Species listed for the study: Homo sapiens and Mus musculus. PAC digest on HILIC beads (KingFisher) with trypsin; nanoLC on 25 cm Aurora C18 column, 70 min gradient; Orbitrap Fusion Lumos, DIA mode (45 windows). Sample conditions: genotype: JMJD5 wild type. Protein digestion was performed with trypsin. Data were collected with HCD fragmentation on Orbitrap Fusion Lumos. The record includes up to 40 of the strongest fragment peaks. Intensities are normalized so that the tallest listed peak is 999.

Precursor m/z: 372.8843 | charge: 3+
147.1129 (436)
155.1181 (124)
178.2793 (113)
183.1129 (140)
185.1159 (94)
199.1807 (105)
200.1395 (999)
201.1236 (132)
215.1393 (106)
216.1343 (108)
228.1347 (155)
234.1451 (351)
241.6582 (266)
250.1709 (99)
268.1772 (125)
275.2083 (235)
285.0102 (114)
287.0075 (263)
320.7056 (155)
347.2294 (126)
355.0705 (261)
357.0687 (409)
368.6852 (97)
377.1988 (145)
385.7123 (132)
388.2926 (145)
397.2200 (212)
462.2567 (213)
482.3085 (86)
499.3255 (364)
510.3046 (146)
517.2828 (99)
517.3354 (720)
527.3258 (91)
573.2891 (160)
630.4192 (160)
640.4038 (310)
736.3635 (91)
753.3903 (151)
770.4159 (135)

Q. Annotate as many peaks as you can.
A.
147.11 → y1
216.13 → y2-H2O
234.15 → y2
268.18 → b2-NH3
347.23 → y3
377.20 → b6-NH3++
385.71 → b6++
397.22 → b3-NH3
462.26 → y4
510.30 → b4-NH3
527.33 → b4
573.29 → y5-NH3
753.39 → b6-NH3
770.42 → b6

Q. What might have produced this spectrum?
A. KREIQDLSK
Reliability: 0.99

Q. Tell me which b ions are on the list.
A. b4 and b6.